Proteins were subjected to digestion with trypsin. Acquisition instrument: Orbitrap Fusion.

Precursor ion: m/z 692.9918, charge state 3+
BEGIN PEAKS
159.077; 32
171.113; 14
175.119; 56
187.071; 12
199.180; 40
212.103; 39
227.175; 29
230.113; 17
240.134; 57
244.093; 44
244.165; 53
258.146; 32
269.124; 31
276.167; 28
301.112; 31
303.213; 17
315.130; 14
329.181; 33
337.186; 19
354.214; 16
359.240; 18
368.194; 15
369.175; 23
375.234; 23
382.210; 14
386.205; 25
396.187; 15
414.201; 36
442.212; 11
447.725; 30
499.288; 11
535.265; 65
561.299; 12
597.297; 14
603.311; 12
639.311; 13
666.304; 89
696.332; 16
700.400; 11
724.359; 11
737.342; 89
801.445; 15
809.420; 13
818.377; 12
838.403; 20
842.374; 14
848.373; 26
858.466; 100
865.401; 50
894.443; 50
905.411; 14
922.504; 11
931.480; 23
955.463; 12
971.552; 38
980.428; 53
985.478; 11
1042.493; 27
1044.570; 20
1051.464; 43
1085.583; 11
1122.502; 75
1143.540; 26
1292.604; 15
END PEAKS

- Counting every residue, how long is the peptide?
  20 residues long.

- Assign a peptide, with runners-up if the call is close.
  1. GTVAMNPNGIAADQAMC[Carbamidomethyl]VTR - 99%

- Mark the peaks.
  b2 159.08
internal VA 171.11
y1 175.12
internal AD 187.07
internal NP 212.10
b3-H2O 240.13
internal DQ 244.09
b3 258.15
internal PNG 269.12
y2 276.17
internal ADQ 315.13
b4 329.18
y6++ 369.18
y3 375.23
internal PNGI 382.21
b5-H2O 442.21
y4 535.27
y5 666.30
y6 737.34
b9 842.37
y7-NH3 848.37
y7 865.40
b10 955.46
y8 980.43
y9 1051.46
y10 1122.50
y12 1292.60

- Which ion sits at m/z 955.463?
  Identity of m/z 955.463: b10 - the first 10 residues (GTVAMNPNGI), charge 1+.

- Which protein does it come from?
  Glycine betaine/proline ABC transporter, periplasmic substrate-binding protein (SPOA0231, Q5LKZ8, Ruegeria pomeroyi), residues 96 to 115.

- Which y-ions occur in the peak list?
  y1, y2, y3, y4, y5, y6, y7, y8, y9, y10 and y12.